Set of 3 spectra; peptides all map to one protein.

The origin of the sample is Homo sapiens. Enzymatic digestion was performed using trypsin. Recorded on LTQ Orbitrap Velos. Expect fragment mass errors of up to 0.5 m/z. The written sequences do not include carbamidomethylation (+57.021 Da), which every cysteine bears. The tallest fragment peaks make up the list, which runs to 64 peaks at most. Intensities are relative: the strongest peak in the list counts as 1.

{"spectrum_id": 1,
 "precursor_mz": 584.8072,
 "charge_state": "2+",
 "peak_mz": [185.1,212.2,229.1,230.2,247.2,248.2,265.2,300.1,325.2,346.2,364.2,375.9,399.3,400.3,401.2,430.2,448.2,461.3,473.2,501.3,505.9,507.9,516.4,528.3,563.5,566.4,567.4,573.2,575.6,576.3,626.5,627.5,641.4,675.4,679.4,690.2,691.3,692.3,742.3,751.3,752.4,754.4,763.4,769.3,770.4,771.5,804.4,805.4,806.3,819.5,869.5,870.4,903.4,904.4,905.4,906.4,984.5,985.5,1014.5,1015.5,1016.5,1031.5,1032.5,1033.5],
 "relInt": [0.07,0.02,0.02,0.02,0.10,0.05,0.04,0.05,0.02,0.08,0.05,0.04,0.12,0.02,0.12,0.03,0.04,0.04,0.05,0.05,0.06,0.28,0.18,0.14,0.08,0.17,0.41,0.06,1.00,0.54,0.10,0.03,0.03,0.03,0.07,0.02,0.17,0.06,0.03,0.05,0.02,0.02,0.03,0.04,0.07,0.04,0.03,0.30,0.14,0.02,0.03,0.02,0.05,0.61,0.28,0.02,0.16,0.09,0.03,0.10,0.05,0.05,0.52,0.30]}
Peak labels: {"y1": 185.1, "y2": 300.1, "y3": 399.3, "y4": 528.3, "y5": 691.3, "y6": 805.4, "y7": 904.4, "y8": 1032.5, "b2": 265.2, "b3": 364.2, "b5": 641.4, "b6": 770.4, "b7": 869.5, "b8": 984.5, "y8-H2O": 1014.5, "y8-NH3": 1015.5, "y8-H2O^2": 507.9, "b2-H2O": 247.2, "b4-NH3": 461.3, "prec-H2O^2": 575.6, "y3 isotope": 400.3, "y5 isotope": 692.3, "b6 isotope": 771.5, "y6 isotope": 806.3, "y7 isotope": 905.4, "b8 isotope": 985.5, "y8-NH3 isotope": 1016.5, "y8 isotope": 1033.5}
Best match: K(+8)QVNYEVDR(+10), firm, 99%

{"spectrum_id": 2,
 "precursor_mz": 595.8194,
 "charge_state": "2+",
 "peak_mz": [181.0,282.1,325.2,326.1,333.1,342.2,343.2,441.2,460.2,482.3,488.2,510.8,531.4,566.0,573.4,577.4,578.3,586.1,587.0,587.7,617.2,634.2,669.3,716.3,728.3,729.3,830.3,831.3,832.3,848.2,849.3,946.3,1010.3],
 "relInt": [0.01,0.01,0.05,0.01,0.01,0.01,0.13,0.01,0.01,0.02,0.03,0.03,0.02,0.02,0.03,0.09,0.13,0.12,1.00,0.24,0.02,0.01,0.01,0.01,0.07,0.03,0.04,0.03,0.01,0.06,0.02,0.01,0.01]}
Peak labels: {"y1": 181.0, "y2": 343.2, "b5": 634.2, "b7": 848.2, "b4-NH3": 488.2, "b5-NH3": 617.2, "b7-H2O": 830.3, "prec-H2O^2": 587.0, "prec-NH3^2": 587.7}
Best match: QVNYEVDR(+6)R(+6), firm, 99%

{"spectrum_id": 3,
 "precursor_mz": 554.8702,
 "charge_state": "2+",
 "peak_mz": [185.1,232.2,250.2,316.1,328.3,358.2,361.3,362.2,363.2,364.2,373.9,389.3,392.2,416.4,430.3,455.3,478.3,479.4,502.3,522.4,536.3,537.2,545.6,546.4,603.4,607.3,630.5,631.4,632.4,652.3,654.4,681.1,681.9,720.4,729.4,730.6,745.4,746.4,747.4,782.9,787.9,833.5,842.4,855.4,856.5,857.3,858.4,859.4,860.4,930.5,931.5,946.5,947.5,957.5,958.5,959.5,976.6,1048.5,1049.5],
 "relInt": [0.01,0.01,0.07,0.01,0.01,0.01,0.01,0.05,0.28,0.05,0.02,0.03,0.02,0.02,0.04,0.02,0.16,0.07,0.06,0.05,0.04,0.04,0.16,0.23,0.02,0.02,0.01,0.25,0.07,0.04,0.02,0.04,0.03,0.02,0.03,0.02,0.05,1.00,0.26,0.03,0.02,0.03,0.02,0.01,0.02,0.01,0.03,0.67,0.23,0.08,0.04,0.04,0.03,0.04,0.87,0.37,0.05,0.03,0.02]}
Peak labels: {"y2": 250.2, "y3": 363.2, "y4": 478.3, "y7": 833.5, "y8": 946.5, "b3": 389.3, "b4": 502.3, "b5": 631.4, "b6": 746.4, "b7": 859.4, "b8": 958.5, "b6-NH3": 729.4, "a8": 930.5, "prec-H2O^2": 545.6, "y3 isotope": 364.2, "y4 isotope": 479.4, "b5 isotope": 632.4, "b6 isotope": 747.4, "b7 isotope": 860.4, "y8 isotope": 947.5, "b8 isotope": 959.5}
Best match: R(+6)LLLEDLVK(+4), firm, 99%

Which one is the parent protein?
Acetyl-CoA carboxylase 1 (ACACA, Q13085).